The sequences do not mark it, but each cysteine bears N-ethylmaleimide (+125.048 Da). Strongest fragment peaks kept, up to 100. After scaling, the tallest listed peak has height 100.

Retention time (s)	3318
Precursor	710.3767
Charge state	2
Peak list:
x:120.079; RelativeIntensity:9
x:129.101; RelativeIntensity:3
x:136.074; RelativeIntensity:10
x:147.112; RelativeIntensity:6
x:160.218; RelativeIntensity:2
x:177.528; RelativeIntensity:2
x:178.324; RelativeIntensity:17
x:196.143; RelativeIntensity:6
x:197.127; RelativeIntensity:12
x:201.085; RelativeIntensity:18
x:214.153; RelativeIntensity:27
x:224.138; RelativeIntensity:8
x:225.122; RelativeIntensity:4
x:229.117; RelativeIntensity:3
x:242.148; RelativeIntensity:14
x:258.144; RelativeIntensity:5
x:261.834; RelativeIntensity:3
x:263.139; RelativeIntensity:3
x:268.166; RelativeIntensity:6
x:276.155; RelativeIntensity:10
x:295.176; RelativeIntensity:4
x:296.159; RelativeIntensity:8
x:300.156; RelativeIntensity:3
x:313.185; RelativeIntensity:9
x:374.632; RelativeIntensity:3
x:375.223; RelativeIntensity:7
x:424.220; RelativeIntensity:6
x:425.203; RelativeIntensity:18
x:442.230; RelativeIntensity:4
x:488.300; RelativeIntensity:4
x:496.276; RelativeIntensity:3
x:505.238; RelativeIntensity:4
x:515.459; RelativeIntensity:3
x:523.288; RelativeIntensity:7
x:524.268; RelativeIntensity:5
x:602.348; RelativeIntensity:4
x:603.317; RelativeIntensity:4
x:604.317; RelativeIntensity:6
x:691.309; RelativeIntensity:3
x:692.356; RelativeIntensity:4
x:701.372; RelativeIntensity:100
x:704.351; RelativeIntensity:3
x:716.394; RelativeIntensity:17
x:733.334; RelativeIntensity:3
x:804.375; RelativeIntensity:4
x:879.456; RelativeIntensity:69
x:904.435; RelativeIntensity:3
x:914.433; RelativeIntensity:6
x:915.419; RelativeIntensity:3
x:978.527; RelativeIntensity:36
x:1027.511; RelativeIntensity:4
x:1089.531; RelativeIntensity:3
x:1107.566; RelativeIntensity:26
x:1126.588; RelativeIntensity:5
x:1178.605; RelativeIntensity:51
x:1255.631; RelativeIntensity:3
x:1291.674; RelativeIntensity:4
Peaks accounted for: {"129.101": "y1-H2O", "136.074": "imm Y", "147.112": "y1", "201.085": "internal AE", "214.153": "a2", "224.138": "b2-H2O", "225.122": "b2-NH3", "229.117": "internal EV", "242.148": "b2", "258.144": "y2-H2O", "263.139": "internal VY", "276.155": "y2", "295.176": "b3-H2O", "296.159": "b3-NH3", "300.156": "internal AEV", "313.185": "b3", "375.223": "y3", "424.220": "b4-H2O", "425.203": "b4-NH3", "442.230": "b4", "488.300": "y4", "505.238": "internal YNNL", "523.288": "b5-H2O", "524.268": "b5-NH3", "602.348": "y5", "701.372": "prec-H2O^2+", "704.351": "b6", "716.394": "y6", "879.456": "y7", "914.433": "b8-H2O", "915.419": "b8-NH3", "978.527": "y8", "1027.511": "b9-H2O", "1107.566": "y9", "1126.588": "b10-H2O", "1178.605": "y10", "1255.631": "b11-H2O", "1291.674": "y11"}
Plausible peptides:
1. QLAEVYNNLVEK	almost certain
Modified residues: none
Calculated mass: 1418.7405 Da
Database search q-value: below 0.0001
Neutral mass: 1418.739 Da
Residues whose order the peaks leave open: none

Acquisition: Organisms in this study: Yarrowia lipolytica and Rhodotorula toruloides. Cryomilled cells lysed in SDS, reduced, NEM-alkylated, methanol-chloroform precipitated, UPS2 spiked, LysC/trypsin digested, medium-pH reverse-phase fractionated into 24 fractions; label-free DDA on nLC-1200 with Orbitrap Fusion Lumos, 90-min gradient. Experimental condition: strain: IFO0880; material: cells; method: label-free data-dependent acquisition, Orbitrap Fusion Lumos. The protease here was trypsin. Fragmented using HCD.